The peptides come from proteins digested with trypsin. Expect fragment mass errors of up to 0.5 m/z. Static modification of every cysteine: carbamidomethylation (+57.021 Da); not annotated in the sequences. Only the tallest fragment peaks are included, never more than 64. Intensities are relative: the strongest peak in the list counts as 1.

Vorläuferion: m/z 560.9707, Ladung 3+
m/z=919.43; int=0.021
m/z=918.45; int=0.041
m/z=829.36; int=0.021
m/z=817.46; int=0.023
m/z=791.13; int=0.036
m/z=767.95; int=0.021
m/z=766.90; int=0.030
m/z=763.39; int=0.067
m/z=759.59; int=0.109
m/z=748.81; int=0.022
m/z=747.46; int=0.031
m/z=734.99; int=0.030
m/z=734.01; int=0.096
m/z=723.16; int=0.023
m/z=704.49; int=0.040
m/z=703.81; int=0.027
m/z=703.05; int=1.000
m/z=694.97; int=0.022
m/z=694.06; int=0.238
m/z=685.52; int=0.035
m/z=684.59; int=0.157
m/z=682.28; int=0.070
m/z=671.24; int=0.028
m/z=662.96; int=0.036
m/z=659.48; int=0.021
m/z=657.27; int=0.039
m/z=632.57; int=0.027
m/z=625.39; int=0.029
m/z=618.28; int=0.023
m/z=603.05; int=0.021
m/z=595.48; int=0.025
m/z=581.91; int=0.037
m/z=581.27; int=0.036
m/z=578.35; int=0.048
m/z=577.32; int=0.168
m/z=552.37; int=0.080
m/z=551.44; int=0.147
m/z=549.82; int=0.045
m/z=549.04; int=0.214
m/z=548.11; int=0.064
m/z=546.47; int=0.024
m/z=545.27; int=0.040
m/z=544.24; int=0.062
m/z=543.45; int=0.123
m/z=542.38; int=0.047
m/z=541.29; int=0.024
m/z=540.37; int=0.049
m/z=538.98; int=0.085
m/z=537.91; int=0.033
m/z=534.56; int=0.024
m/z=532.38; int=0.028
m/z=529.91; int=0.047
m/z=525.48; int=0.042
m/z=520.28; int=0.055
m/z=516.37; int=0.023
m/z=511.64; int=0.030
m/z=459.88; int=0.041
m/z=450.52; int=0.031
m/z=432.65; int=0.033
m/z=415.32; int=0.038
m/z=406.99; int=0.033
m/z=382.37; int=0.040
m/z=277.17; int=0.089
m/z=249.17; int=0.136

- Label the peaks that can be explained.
  520.28 y4, 577.32 y5 +G, 763.39 y6 +W, 703.05 y12++, 759.59 y13++ +L, 277.17 b2 +YL, 817.46 b7, 918.45 b8 +T, 694.06 y12-H2O++, 249.17 a2, 578.35 y5 13C, 919.43 b8 13C

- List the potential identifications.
  YLSKPLDTWGPYLK
Assignment confidence: near certain
Not ruled out: nothing close

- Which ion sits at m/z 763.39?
  That's y6 at m/z 763.39, in other words the last 6 residues (WGPYLK), charge 1+.

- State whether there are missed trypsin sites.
  No site was missed.

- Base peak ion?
  Assignment for m/z 703.05: y12++, i.e. the last 12 residues (SKPLDTWGPYLK), charge 2+.

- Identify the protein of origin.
  Sodium-and chloride-dependent glycine transporter 2 (A0A8W8L0F0), residues 556 to 569; number of other genes with the same peptide: 1.